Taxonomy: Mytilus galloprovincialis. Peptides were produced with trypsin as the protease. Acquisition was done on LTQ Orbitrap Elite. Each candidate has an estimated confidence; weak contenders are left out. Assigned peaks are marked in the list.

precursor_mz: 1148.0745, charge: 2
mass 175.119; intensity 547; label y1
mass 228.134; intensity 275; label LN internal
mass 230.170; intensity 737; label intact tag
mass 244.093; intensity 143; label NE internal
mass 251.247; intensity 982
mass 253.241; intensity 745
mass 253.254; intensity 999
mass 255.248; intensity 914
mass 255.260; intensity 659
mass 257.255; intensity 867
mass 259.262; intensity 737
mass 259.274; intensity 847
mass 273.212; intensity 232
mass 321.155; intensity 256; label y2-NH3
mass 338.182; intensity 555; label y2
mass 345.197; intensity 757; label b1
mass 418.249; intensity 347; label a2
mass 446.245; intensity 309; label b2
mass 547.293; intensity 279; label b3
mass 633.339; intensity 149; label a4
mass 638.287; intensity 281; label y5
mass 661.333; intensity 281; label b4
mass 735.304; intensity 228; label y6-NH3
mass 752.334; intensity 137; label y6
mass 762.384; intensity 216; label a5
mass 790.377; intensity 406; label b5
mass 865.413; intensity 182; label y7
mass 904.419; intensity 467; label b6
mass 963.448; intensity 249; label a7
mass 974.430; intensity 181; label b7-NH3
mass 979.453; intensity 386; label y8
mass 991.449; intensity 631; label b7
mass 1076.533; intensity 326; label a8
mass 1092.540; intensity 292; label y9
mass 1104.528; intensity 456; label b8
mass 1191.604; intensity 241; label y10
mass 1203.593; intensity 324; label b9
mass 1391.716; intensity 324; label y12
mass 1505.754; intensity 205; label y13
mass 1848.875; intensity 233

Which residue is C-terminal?
Arginine, symbol R.

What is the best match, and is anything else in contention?
  (+229.16)-DTTNENSLVLNINGNEYR (near certain)

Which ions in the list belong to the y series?
y1, y2, y5, y6, y7, y8, y9, y10, y12 and y13.

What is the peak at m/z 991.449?
m/z 991.449 is assigned as b7, that is, the first 7 residues (DTTNENS), charge 1+.

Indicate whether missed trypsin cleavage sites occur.
The peptide contains none.